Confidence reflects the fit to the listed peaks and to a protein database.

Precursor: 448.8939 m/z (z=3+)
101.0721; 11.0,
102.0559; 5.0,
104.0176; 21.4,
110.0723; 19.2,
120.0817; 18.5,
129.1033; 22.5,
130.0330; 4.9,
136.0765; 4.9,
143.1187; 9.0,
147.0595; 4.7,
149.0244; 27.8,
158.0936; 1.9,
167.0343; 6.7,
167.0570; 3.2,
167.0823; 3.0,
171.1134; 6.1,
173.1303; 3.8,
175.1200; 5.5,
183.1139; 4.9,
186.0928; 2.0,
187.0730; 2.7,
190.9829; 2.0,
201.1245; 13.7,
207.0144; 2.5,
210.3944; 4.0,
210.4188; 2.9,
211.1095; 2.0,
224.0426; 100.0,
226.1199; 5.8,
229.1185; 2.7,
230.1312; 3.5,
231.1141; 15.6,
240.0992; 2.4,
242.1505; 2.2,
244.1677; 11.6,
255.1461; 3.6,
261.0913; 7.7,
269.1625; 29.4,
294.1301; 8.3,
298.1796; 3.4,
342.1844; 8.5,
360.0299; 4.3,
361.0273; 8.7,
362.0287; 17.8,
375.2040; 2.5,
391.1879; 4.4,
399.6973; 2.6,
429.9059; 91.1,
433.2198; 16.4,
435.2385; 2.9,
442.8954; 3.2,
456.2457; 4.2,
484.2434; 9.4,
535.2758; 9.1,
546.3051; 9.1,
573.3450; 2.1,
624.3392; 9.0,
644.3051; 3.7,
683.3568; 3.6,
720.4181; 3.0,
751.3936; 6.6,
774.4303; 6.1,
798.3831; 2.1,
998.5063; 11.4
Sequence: QFASLDHLSNGR - 0.99
Calculated monoisotopic mass: 1343.6582 Da | Mass error: +1.2 ppm | Share of listed intensity explained: 21% | Species: Bacillus subtilis | Order taken from the database: Q1-F2, S9-G11
Matched peaks:
175.1200  y1 +R
433.2198  y4 +SNG
546.3051  y5 +L
683.3568  y6 +H
342.1844  y6(2+)
798.3831  y7 +D
399.6973  y7(2+)
456.2457  y8(2+) +L
998.5063  y9 +S
535.2758  y10(2+) +A
158.0936  y1-NH3
644.3051  b6-H2O
391.1879  b7-H2O(2+)
101.0721  a1
442.8954  precursor-H2O(3+)
110.0723  Imm-H
120.0817  Imm-F

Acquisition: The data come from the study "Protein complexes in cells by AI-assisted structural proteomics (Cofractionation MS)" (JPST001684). The sample is from Bacillus subtilis subsp. subtilis str. 168. Recorded for this sample: strain: 168. Digestion of the proteins employed trypsin. Spectrometer: Q Exactive.